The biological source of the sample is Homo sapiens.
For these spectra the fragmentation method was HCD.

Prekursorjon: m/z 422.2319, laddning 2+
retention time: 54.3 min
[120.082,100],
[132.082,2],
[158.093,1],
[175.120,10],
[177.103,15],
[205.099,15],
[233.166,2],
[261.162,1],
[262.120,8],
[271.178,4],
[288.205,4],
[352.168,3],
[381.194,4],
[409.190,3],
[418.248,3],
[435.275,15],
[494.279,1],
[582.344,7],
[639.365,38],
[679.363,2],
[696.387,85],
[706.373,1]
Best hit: FGGFFIR (almost certain)
Modified residues: none | Chemical formula: C43H58N10O8 | Monoisotopic mass: 842.4439 Da | Precursor error: +6.3 ppm | Matched intensity: 99% | Protein match: 4'-phosphopantetheine phosphatase (PANK4, Q9NVE7) | Location: 321-327 | Species: Homo sapiens | Measured neutral mass: 842.449 Da
Labelled peaks:
imm F: 120.082
y6: 696.387
y5: 639.365
b2: 205.099
y3: 435.275
a2: 177.103
y1: 175.120
b3: 262.120
y4: 582.344
a4: 381.194
y2: 288.205
y2-NH3: 271.178
y3-NH3: 418.248
b4: 409.190
int. GFF: 352.168
y6-NH3: 679.363
int. FI-CO: 233.166
int. FI: 261.162
y1-NH3: 158.093